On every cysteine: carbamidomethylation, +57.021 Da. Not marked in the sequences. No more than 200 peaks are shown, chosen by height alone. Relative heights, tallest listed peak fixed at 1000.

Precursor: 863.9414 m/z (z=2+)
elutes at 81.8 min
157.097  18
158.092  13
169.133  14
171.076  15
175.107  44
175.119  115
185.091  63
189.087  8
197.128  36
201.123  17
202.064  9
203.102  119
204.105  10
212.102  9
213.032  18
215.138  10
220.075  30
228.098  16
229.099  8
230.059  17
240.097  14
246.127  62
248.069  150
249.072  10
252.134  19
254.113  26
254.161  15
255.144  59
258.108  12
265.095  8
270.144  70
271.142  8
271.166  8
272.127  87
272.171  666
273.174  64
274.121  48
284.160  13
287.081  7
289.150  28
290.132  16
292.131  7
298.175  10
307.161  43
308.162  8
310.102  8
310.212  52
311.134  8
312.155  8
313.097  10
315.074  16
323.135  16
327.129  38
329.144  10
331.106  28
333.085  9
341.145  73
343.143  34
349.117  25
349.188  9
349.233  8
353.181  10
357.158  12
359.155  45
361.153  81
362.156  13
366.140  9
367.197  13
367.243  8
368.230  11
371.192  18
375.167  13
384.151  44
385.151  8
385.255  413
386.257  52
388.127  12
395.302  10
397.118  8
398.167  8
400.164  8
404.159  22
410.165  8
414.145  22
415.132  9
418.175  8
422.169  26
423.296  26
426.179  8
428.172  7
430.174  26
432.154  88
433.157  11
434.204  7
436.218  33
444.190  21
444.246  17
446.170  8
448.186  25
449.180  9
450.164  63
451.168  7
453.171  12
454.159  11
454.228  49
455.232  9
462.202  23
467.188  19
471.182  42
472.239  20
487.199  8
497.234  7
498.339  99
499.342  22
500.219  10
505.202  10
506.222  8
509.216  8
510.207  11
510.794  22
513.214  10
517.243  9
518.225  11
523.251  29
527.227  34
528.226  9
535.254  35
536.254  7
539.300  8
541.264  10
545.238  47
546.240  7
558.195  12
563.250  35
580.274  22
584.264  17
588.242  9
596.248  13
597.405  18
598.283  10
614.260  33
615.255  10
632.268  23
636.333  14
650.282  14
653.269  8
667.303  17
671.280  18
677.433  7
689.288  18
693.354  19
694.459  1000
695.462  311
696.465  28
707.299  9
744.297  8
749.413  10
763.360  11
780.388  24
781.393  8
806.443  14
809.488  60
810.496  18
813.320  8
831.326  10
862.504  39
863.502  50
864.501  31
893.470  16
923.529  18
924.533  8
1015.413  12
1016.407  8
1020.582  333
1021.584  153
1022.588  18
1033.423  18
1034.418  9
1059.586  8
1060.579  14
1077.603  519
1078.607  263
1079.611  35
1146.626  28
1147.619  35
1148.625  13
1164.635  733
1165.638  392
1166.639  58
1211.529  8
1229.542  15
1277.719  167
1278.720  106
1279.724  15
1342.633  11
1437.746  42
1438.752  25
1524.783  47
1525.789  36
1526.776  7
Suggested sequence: TTSCLSGPNDPVIIPR, very strong
Mods: only the fixed ones
Elemental formula: C73H123N21O25S
Calculated mass: 1725.8720 Da
Error: -2.2 ppm
Explained intensity: 83%
Bond coverage: 14 of 15
Observed mass: 1725.868 Da
Ion assignments:
- 694.46: y6
- 1164.64: y11
- 272.17: y2
- 1077.60: y10
- 385.26: y3
- 1165.64: y11+i
- 1020.58: y9
- 695.46: y6+i
- 1078.61: y10+i
- 1277.72: y12
- 1021.58: y9+i
- 248.07: int(SC)
- 203.10: b2
- 175.12: y1
- 1278.72: y12+i
- 498.34: y4
- 432.15: b4-18
- 272.13: b3-18
- 361.15: int(SCL)
- 273.17: y2+i
- 450.16: b4
- 185.09: b2-18
- 246.13: int(CL-28)
- 809.49: y7
- 255.14: y2-17
- 1166.64: y11+2i
- 386.26: y3+i
- 310.21: int(PVI)
- 274.12: int(CL)
- 1524.78: y14
- 545.24: b5-18
- 175.11: a2
- 384.15: int(GPND)
- 1437.75: y13
- 327.13: int(PND)
- 1525.79: y14+i
- 197.13: int(PV)
- 535.25: a5
- 1079.61: y10+2i
- 1147.62: y11-17
- 563.25: b5
- 343.14: int(SCL-18)
- 220.08: int(SC-28)
- 523.25: int(PNDPV)
- 1146.63: y11-18
- 331.11: int(TSC-18)
- 696.47: y6+2i
- 422.17: a4
- 423.30: int(PVII)
- 349.12: int(TSC)
- 1438.75: y13+i
- 448.19: int(SCLS)
- 462.20: int(TSCL)
- 632.27: b6-18
- 499.34: y4+i
- 510.79: y9^2
- 923.53: y8
- 689.29: b7-18
- 597.41: y5
- 810.50: y7+i
- 1022.59: y9+2i
- 1033.42: b10
- 201.12: int(LS)
- 230.06: int(SC-18)
- 290.13: b3
- 254.16: y2-18
- 1279.72: y12+2i
- 1229.54: b12
- 171.08: int(TS-18)
- 636.33: int(PNDPVI)
- 1060.58: y10-17
- 650.28: b6
- 169.13: int(PV-28)
- 362.16: int(SCL)+i
- 1148.63: y11-17+i
- 158.09: y1-17
- 1015.41: b10-18
- 1342.63: b13
- 433.16: b4-18+i
- 368.23: y3-17
- 204.11: b2+i
- 249.07: int(SC)+i
- 212.10: int(PN)
- 1034.42: b10+i
- 707.30: b7
- 385.15: int(GPND)+i
- 539.30: y10^2
- 367.24: y3-18
- 418.18: int(CLSG)
- 1211.53: b12-18
- 924.53: y8+i
- 312.16: int(DPV)
- 189.09: int(TS)
- 1059.59: y10-18
- 677.43: y6-17
- 536.25: a5+i
- 451.17: b4+i
- 546.24: b5-18+i

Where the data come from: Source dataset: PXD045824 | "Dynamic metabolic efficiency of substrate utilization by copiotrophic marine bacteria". Organisms in this study: Alteromonas macleodii and Ruegeria pomeroyi DSS-3. Conditions of this sample: strain: DSS-3; material: cells; medium: acetate. The digesting enzyme was trypsin. The experiment used Orbitrap Fusion as its mass spectrometer.